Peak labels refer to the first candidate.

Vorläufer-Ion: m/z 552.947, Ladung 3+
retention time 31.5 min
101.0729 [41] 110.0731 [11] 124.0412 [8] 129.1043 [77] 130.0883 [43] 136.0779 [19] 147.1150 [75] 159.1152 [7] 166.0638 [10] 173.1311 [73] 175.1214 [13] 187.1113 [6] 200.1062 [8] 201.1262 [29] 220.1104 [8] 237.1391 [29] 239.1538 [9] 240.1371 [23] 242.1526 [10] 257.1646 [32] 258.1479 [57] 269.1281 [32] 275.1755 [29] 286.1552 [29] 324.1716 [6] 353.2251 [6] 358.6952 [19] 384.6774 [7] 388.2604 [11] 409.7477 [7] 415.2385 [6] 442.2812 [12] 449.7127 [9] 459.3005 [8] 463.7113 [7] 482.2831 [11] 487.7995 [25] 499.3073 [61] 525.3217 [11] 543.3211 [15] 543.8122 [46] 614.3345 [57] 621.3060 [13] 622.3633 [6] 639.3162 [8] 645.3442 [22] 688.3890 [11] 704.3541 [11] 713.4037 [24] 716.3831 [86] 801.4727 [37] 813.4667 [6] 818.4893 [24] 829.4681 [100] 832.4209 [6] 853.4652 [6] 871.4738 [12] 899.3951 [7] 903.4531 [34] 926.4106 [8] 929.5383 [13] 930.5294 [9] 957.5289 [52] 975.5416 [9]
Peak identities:
y1 +R: 175.1214
y4 +PGI: 442.2812
y5 +G: 499.3073
y6 +D: 614.3345
y7 +V: 713.4037
y9 +GT: 871.4738
b2 +VH: 237.1391
b3 +S: 324.1716
b6 +VES: 639.3162
y5-NH3: 482.2831
y9-H2O: 853.4652
b6-H2O: 621.3060
b7-H2O(2+): 384.6774
b9-H2O: 926.4106
b9-H2O(2+): 463.7113
imm. H: 110.0731
Matches:
* VHSVESM[+15.9949]GTVDGPGIR, probability 0.99
Mods: oxidation on M7; Elemental formula: C68H113N21O25S; Share of listed intensity explained: 19%; Backbone bonds with an ion: 9 of 15; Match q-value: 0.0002; Source protein: Pyruvate formate-lyase-activating enzyme (pflA, A0A1D2L398); Position in protein: 9-24; Taxon: Brochothrix thermosphacta; Residues whose order the peaks leave open: V1-H2, V4-S6, G8-T9, P13-I15
Probably co-isolated: ERPVYALQK [z=2] - y1 147.1150, y2 275.1755, b2 286.1552, y3 388.2604, y4 459.3005, y5 622.3633, b5 645.3442, b6 716.3831, y7 818.4893, b7 829.4681, b8 957.5289

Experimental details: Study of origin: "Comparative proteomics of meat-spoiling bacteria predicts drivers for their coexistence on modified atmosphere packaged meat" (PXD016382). Sample conditions: material: bacterial cells; medium: meat simulation medium; time: exponential growth phase. The peptides result from digestion with trypsin. Acquisition: HCD on Q Exactive HF-X.